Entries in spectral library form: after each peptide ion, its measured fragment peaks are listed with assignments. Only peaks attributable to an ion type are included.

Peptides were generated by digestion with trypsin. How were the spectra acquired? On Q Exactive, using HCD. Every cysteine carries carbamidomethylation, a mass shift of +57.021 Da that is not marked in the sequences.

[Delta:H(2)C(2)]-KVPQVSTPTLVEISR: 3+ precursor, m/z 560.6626
- 127.123 [16] a1
- 155.118 [80] b1
- 158.093 [13] y1-NH3
- 171.113 [30] internal TP-CO
- 175.119 [47] y1
- 181.097 [29] internal TP-H2O
- 197.129 [12] internal VP
- 198.124 [11] internal PQ-CO
- 199.108 [24] internal TP
- 201.125 [15] internal IS
- 215.139 [16] internal TL
- 226.119 [100] internal PQ
- 229.118 [14] internal VE
- 245.125 [22] y2-NH3
- 254.186 [25] b2
- 262.151 [16] y2
- 325.187 [51] internal VPQ
- 342.205 [12] internal LVE
- 375.235 [55] y3
- 412.219 [11] internal PQVS
- 479.299 [32] b4
- 486.269 [12] y4-H2O
- 504.278 [82] y4
- 578.368 [18] b5
- 603.347 [97] y5
- 716.432 [60] y6
- 766.448 [16] b7
- 817.479 [46] y7
- 896.515 [20] y8-H2O
- 914.531 [59] y8
- 946.544 [12] b9-H2O
Confidence: probable, 90%

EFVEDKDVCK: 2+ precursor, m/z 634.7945
- 120.081 [40] imm F
- 129.102 [44] y1-H2O
- 130.086 [16] y1-NH3
- 133.043 [14] imm C(cam)
- 147.113 [20] y1
- 244.130 [11] internal DK
- 249.124 [100] a2
- 259.108 [19] b2-H2O
- 277.118 [43] b2
- 289.133 [9] y2-H2O
- 307.144 [47] y2
- 359.156 [8] internal DKD
- 406.212 [19] y3
- 438.199 [9] y7-H2O²⁺
- 521.239 [25] y4
- 649.334 [22] y5
- 764.361 [35] y6
- 875.391 [16] y7-H2O
- 893.404 [18] y7
- 992.473 [9] y8
Confidence: secure, 99%